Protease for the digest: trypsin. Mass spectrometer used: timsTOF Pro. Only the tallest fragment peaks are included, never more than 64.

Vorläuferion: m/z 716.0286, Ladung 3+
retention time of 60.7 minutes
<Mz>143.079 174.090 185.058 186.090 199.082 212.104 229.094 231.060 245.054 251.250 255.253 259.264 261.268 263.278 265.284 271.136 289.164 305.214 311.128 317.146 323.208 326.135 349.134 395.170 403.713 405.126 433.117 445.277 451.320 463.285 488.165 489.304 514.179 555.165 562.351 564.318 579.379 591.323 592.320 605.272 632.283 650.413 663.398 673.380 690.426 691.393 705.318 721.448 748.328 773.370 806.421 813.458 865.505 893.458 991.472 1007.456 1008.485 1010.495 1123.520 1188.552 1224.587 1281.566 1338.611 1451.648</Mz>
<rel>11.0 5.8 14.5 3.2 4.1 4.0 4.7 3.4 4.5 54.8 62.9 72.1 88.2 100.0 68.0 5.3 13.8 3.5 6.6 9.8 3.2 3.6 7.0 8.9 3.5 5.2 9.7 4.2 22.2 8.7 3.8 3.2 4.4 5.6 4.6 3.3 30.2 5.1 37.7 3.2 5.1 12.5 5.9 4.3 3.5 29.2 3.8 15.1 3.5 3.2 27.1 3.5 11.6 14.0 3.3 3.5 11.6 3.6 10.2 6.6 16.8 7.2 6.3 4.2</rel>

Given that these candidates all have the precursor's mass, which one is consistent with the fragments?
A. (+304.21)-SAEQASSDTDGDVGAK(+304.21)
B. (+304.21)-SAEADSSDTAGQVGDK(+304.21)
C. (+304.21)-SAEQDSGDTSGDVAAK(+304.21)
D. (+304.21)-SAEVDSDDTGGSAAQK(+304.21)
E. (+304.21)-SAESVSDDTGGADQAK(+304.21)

D ((+304.21)-SAEVDSDDTGGSAAQK(+304.21)).

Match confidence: 0.99
Explained peaks:
305.21 intact tag
433.12 int DSDD
445.28 b2-H2O
451.32 y1
463.29 b2
562.35 y2-NH3
579.38 y2
592.32 b3
650.41 y3
663.40 a4
673.38 b4-H2O
691.39 b4
721.45 y4
806.42 b5
865.51 y6
893.46 b6
1008.49 b7
1123.52 b8
1281.57 b10
1338.61 b11